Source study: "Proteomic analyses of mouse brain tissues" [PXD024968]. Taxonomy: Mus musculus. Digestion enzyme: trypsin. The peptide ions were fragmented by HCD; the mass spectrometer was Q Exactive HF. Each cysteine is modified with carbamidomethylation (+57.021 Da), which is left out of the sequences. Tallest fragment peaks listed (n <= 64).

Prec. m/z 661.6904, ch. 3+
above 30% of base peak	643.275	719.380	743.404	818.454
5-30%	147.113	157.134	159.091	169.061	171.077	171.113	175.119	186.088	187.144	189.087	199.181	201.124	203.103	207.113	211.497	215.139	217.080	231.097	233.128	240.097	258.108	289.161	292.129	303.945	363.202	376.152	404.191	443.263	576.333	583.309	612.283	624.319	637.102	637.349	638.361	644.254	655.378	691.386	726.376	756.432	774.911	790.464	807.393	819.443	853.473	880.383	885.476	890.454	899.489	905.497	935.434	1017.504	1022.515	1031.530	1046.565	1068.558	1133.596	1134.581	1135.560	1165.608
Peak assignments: 147.11 -> y1 +K, 576.33 -> y5, 790.46 -> y7 +TL, 905.50 -> y8 +D, 1068.56 -> y9 +Y, 1165.61 -> y10 +P, 583.31 -> y10++, 719.38 -> b8, 818.45 -> b9 +V, 624.32 -> y11-NH3++, 691.39 -> a8, 376.15 -> int(PYD)
ID: GGGSHPLLVPYDTLTAKEK - 0.90
Molecular formula: C89H143N23O28 | Mass error: +1.0 ppm | Explained intensity: 23% | Bonds covered: 7 of 18